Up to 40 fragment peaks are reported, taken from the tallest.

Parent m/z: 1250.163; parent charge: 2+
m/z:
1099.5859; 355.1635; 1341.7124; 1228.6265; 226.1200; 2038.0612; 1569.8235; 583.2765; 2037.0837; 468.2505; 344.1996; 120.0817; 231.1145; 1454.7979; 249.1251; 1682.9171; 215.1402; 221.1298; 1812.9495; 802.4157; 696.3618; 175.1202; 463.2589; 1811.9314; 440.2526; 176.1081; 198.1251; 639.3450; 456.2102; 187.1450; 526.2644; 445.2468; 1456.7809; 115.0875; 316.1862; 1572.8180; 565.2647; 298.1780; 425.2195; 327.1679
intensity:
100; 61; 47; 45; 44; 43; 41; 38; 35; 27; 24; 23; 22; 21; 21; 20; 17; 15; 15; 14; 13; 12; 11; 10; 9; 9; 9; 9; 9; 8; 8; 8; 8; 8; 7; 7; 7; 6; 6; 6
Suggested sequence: FTLTPQEIDILEPSIYLTSYR
Chance of being right: 99%
Also possible: none in contention
PTMs: none
Calculated monoisotopic mass: 2498.2945 Da
Explained intensity: 87%
Source protein: Mitochondrial 54S ribosomal protein YmL22 (CAALFM_C403410WA, A0A1D8PLT6)
Species: Candida albicans
Residues the ladder does not order: F1-T2, L3-T4, P5-E7, P13-I15, S19-Y20
Fragment matches: 175.1202 -> y1; 425.2195 -> y3; 526.2644 -> y4; 639.3450 -> y5; 802.4157 -> y6; 1099.5859 -> y9; 1228.6265 -> y10; 1341.7124 -> y11; 1454.7979 -> y12; 1569.8235 -> y13; 1682.9171 -> y14; 2037.0837 -> y17; 249.1251 -> b2; 463.2589 -> b4; 231.1145 -> b2-H2O; 344.1996 -> b3-H2O; 445.2468 -> b4-H2O; 221.1298 -> a2; 187.1450 -> int TL-CO; 198.1251 -> int PQ-CO; 215.1402 -> int TL; 226.1200 -> int PQ; 298.1780 -> int PSI; 316.1862 -> int TLT; 327.1679 -> int TPQ; 355.1635 -> int PQE; 440.2526 -> int LTPQ; 456.2102 -> int TPQE; 468.2505 -> int PQEI; 583.2765 -> int PQEID; 696.3618 -> int PQEIDI; 120.0817 -> F immonium

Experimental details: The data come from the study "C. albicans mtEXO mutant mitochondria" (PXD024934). Material from Candida albicans was analysed. Conditions of this sample: material: isolated mitochondria; extract: FASP trypsin digest. Protein digestion was performed with trypsin. Acquisition: HCD on LTQ Orbitrap Elite.